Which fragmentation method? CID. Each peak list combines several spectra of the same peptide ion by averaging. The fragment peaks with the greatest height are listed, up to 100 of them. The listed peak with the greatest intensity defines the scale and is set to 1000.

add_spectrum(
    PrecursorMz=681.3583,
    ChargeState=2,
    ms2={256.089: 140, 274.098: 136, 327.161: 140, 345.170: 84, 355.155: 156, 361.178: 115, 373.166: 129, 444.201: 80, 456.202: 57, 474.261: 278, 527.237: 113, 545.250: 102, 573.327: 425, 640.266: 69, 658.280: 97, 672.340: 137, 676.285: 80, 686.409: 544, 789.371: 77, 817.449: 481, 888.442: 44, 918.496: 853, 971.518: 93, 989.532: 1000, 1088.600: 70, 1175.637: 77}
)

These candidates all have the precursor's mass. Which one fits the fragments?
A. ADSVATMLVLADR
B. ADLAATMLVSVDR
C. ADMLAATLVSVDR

A

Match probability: 0.99
Fragment matches: [(361.178, "y3"), (474.261, "y4"), (573.327, "y5"), (686.409, "y6"), (817.449, "y7"), (918.496, "y8"), (989.532, "y9"), (1088.600, "y10"), (1175.637, "y11"), (274.098, "b3"), (373.166, "b4"), (444.201, "b5"), (545.250, "b6"), (676.285, "b7"), (789.371, "b8"), (888.442, "b9"), (971.518, "y9-H2O"), (256.089, "b3-H2O"), (355.155, "b4-H2O"), (527.237, "b6-H2O"), (658.280, "b7-H2O"), (345.170, "a4"), (672.340, "prec-H2O^2+")]